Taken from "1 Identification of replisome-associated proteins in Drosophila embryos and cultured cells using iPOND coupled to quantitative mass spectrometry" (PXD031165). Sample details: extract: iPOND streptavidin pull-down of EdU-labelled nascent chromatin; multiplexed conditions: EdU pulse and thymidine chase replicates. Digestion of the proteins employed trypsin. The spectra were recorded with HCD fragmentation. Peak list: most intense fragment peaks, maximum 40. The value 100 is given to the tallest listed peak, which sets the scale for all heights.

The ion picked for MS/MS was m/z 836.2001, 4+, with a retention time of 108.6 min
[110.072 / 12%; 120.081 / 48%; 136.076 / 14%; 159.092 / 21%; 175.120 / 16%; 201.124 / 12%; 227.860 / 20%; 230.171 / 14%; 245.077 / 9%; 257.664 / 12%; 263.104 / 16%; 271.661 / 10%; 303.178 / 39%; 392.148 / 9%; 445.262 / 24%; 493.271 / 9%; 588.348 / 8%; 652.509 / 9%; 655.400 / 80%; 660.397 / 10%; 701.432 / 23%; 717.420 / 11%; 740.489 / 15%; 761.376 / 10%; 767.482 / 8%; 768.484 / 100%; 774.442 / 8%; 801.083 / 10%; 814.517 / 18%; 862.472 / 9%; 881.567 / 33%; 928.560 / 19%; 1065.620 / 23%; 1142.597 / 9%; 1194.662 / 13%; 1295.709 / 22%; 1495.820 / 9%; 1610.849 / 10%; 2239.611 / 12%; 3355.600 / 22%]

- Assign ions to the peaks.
  175.120 y1, 588.348 y5, 701.432 y6, 814.517 y7, 928.560 y8, 1065.620 y9, 1194.662 y10, 1295.709 y11, 1495.820 y13, 1610.849 y14, 862.472 y15++, 445.262 b2, 655.400 b4, 768.484 b5, 881.567 b6, 740.489 a5, 201.124 SL internal, 245.077 DE internal, 263.104 FD internal, 392.148 FDE internal, 110.072 H immonium, 120.081 F immonium, 230.171 tag ion

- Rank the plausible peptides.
    (tmt)-NTPILIFDEATSSLDSITEHNILQALTR, high, 99%